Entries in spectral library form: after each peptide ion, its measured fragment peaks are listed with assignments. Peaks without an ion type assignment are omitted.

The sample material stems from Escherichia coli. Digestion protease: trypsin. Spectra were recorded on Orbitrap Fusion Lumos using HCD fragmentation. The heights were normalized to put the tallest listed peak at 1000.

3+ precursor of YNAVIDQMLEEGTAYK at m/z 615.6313
215.140/86 "internal LE-28"
243.135/83 "internal LE"
244.094/114 "internal DQ"
278.114/160 "b2"
310.177/110 "y2"
349.152/170 "b3"
381.215/105 "y3"
448.221/220 "b4"
455.732/134 "y8^2+"
502.235/110 "internal QMLE"
539.284/294 "y5"
561.305/147 "b5"
668.327/410 "y6"
779.359/130 "y7-18"
797.370/1000 "y7"
804.391/391 "b7"
910.454/676 "y8"
918.407/166 "b8-17"
935.432/365 "b8"
1041.495/183 "y9"
Confidence: firm

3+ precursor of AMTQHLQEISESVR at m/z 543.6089
175.091/288 "a2"
203.086/128 "b2"
361.221/116 "y3"
367.174/60 "internal TQH"
461.218/67 "b8-18^2+"
470.223/100 "b8^2+"
490.264/119 "y4"
526.766/51 "b9^2+"
537.606/511 "precursor-18^3+"
577.296/635 "y5"
599.317/164 "y10^2+"
690.381/159 "y6"
704.866/61 "y12-18^2+"
713.871/1000 "y12^2+"
779.391/101 "y13^2+"
810.395/48 "b7"
819.423/174 "y7"
939.438/223 "b8"
947.482/122 "y8"
1060.566/80 "y9"
1197.625/63 "y10"
Confidence: firm

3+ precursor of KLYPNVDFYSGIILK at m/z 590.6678
212.104/94 "internal PN"
260.198/116 "y2"
373.282/95 "y3"
397.246/141 "y7^2+"
405.251/354 "b3"
415.726/111 "b7^2+"
426.200/270 "internal PNVD"
470.781/88 "y8^2+"
489.260/111 "b8^2+"
543.389/279 "y5"
570.792/82 "b9^2+"
616.347/407 "b5"
630.421/1000 "y6"
683.377/107 "y12^2+"
715.416/182 "b6"
793.485/787 "y7"
830.443/718 "b7"
940.553/460 "y8"
977.512/469 "b8"
1055.580/296 "y9"
Confidence: firm

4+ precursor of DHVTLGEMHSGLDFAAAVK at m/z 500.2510
194.632/57 "y4^2+"
214.119/27 "internal AAA"
230.151/74 "y5^2+"
246.182/92 "y2"
253.094/205 "b2"
303.685/108 "y6^2+"
317.219/172 "y3"
352.163/140 "b3"
388.257/710 "y4"
435.200/50 "b4-18"
453.211/106 "b4"
459.294/411 "y5"
510.733/27 "b9^2+"
537.582/33 "b15^3+"
548.284/57 "b5-18"
566.295/46 "b5"
573.755/36 "b11-18^2+"
582.761/153 "b11^2+"
606.363/137 "y6"
623.317/33 "b6"
639.303/179 "b12^2+"
687.811/74 "b13-18^2+"
696.816/1000 "b13^2+"
716.851/83 "y14^2+"
721.390/31 "y7"
752.359/25 "b7"
761.346/34 "b14-18^2+"
770.351/408 "b14^2+"
796.864/43 "b15-18^2+"
805.870/117 "b15^2+"
Confidence: firm